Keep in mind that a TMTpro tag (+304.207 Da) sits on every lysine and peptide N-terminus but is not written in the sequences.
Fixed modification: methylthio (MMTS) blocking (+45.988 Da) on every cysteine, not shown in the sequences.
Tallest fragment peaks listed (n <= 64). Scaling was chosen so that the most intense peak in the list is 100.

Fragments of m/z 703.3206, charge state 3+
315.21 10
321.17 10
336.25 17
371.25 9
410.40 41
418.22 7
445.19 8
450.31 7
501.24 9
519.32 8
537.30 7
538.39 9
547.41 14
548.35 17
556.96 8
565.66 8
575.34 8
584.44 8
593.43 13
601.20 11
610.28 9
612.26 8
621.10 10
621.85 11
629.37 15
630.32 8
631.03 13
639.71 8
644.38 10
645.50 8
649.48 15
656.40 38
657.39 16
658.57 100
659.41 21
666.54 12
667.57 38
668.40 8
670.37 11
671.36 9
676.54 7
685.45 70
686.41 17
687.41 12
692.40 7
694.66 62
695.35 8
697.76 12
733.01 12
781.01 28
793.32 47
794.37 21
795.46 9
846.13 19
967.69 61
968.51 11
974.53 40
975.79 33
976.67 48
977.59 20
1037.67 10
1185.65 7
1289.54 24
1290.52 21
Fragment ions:
- b5²⁺, 410.40
- y3, 418.22
- y4, 547.41
- b3, 548.35
- b9²⁺, 601.20
- y5, 644.38
- b10-H2O²⁺, 649.48
- b10²⁺, 658.57
- a4, 676.54
- b11²⁺, 733.01
- y13²⁺, 781.01
- y6, 793.32
- y6 iso1, 794.37
- b13²⁺, 846.13
- b15²⁺, 967.69
- y11, 1289.54
- y11 iso1, 1290.52
Matches:
- AGDRDPLGNDCPEQDR	confident, 99%
Modified residues: only the fixed ones; Elemental formula: C77[13C]7H135N25[15N]2O32S2; Theoretical neutral mass: 2106.9383 Da; Cleavages seen: 8 of 15; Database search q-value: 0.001; From protein: UbiA prenyltransferase domain-containing protein 1 (UBIAD1, Q9Y5Z9); Protein positions: 21-36; Taxon: Homo sapiens; Neutral mass: 2106.940 Da; Order not fixed by the main ion series: A1-D3, R4-D5, P6-N9, Q14-D15

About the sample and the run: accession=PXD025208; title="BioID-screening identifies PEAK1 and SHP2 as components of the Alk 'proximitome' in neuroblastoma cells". The sample was prepared from Homo sapiens. Sample details: strain: neuroblastoma cell line expressing inducible ALK-BirA*; material: cells; extract: streptavidin pull-down of biotinylated proteins. Protease: trypsin. Note that the data were acquired on Orbitrap Fusion Lumos with CID fragmentation. Fragment tolerance: 0.5 m/z.